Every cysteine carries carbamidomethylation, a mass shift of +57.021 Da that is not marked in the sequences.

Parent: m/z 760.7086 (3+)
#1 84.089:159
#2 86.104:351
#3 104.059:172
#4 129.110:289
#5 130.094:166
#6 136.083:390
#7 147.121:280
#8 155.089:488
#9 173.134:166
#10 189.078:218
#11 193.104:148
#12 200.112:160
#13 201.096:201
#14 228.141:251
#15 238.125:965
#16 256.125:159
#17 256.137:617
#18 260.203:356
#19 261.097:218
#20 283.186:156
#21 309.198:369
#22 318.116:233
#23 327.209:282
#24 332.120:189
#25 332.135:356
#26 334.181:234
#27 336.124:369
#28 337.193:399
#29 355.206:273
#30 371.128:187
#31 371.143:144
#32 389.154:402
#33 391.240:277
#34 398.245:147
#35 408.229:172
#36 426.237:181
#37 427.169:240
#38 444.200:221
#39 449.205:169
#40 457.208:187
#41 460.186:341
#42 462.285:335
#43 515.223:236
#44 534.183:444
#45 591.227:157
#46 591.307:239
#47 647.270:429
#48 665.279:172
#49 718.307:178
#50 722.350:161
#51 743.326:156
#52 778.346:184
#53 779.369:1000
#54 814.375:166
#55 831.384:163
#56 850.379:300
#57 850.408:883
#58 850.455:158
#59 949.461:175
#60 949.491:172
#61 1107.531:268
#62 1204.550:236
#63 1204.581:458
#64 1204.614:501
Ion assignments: 173.134 [a2+], 256.125 [int(PGT)], 260.203 [y2+], 389.154 [int(AGME)], 391.240 [y3+], 426.237 [int(PGTVA)], 427.169 [b4-H2O+], 449.205 [int(DGYL)], 462.285 [y4+], 591.307 [y5+], 647.270 [b6-H2O+], 665.279 [b6+], 722.350 [y6+], 778.346 [b7+], 779.369 [y7+], 831.384 [b8-H2O+], 850.408 [y8+], 949.491 [y9+], 1107.531 [y11+], 1204.614 [y12+]
Possible identities: {"LSEDGYLAAGVPGTVAGMEAMLK": 0.99}
Mods: none
Elemental formula: C99H162N24O33S2
Calculated monoisotopic mass: 2279.1178 Da
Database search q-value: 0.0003
Measured neutral mass: 2279.104 Da

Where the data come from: Recorded for this sample: organism: Helicobacter pylori. Digest: trypsin.